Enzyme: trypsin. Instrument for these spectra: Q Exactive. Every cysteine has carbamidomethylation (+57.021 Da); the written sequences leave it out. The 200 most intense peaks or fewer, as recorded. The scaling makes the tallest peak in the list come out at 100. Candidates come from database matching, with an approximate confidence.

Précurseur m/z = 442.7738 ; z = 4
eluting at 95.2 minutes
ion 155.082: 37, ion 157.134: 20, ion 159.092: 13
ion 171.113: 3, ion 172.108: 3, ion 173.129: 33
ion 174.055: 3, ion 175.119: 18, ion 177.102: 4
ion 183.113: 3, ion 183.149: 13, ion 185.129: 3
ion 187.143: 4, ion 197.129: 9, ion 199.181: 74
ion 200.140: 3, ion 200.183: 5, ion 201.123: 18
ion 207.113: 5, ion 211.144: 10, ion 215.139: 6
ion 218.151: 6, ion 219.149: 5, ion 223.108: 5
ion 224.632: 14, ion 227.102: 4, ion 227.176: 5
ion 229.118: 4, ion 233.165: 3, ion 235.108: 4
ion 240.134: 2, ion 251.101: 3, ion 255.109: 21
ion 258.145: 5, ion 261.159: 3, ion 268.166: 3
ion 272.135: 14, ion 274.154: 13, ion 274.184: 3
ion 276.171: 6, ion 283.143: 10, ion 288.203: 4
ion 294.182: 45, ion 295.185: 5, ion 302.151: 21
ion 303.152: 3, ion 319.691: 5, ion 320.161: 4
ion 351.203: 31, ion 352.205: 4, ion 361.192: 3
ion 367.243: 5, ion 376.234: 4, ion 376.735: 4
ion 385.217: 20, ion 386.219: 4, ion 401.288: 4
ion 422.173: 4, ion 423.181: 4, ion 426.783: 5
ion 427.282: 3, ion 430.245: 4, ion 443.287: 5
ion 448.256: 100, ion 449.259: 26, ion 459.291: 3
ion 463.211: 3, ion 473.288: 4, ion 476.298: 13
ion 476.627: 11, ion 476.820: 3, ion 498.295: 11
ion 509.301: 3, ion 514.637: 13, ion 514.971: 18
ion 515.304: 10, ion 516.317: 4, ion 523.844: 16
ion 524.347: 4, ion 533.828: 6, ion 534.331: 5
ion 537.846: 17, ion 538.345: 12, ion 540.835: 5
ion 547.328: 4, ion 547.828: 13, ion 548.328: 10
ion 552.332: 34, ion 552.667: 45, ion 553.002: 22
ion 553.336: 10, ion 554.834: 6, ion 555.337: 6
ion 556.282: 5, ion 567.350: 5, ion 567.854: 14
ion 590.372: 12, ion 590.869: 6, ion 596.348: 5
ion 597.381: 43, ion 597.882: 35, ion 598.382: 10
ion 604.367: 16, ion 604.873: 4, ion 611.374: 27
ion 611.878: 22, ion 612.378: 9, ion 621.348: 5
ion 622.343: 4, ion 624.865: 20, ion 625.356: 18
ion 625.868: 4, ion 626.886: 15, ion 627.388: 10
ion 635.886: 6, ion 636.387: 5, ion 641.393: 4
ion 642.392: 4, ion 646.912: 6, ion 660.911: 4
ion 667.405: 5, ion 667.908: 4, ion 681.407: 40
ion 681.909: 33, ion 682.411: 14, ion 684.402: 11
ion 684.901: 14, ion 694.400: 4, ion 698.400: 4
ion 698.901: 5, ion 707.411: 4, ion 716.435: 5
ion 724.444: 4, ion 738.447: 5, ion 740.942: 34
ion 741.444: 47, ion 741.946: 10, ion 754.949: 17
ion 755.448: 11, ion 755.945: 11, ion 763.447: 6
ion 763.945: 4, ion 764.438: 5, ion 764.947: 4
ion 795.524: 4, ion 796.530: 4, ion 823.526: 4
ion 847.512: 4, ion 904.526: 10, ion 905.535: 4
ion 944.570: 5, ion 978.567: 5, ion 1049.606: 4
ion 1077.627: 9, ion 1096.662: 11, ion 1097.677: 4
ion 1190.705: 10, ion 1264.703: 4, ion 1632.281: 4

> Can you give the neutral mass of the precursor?
Multiplying (m/z − 1.00728) by 4 gives a neutral mass of 1767.066 Da.

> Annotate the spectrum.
[(199.181, "a2"), (200.183, "a2 M+1"), (224.632, "y4++"), (227.176, "b2"), (276.171, "y2-H2O"), (294.182, "y2"), (295.185, "y2 M+1"), (302.151, "PGF internal"), (303.152, "PGF internal M+1"), (351.203, "y3"), (352.205, "y3 M+1"), (367.243, "RPL internal"), (385.217, "IDR internal"), (386.219, "IDR internal M+1"), (430.245, "y4-H2O"), (448.256, "y4"), (449.259, "y4 M+1"), (473.288, "b12+++"), (476.298, "y12+++"), (514.637, "y13+++"), (514.971, "y13+++ M+1"), (515.304, "y13+++ M+2"), (537.846, "b9++"), (538.345, "b9++ M+1"), (547.328, "y5"), (552.332, "y14+++"), (552.667, "y14+++ M+1"), (553.002, "y14+++ M+2"), (553.336, "y14+++ M+3"), (611.374, "b10++"), (611.878, "b10++ M+1"), (612.378, "b10++ M+2"), (635.886, "y11++"), (636.387, "y11++ M+1"), (660.911, "b11++"), (694.400, "y6"), (847.512, "b7-NH3"), (904.526, "y8"), (905.535, "y8 M+1"), (944.570, "b8-NH3")]

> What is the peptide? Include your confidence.
LIDRPLRPLFVPGFK
Assignment confidence: confident, 99%

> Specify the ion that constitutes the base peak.
m/z 448.256 is assigned as y4, that is, the last 4 residues (PGFK), charge 1+.

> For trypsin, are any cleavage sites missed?
None present.